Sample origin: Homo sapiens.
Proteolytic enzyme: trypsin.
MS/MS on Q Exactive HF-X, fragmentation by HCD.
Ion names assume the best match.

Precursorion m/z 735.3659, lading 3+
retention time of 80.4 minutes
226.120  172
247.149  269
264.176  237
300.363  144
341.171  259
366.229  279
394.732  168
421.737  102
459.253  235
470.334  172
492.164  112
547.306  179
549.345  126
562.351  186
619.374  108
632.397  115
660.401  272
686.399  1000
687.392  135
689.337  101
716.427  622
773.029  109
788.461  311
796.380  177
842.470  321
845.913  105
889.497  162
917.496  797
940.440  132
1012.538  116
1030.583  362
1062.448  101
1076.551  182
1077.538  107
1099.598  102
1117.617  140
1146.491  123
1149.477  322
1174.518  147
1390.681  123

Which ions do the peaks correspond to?
247.149 = b2-NH3, 264.176 = b2, 366.229 = y3, 394.732 = b6^2+, 421.737 = y9-H3PO4^2+, 459.253 = b7^2+, 547.306 = b4, 562.351 = y5, 619.374 = y6, 632.397 = a5, 660.401 = b5, 716.427 = y7, 788.461 = b6, 842.470 = y9-H3PO4, 889.497 = a7, 917.496 = b7, 940.440 = y9, 1030.583 = b8, 1076.551 = y11-H3PO4, 1099.598 = b9-H2O, 1117.617 = b9, 1174.518 = y11, 1390.681 = b12-H3PO4

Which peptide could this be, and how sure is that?
TR[Label:13C(6)]PWLQELSM[Oxidation]GS[Phospho]PGPVTNK[Label:2H(4)]
Confidence: near certain, 99%

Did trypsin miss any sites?
No missed cleavages.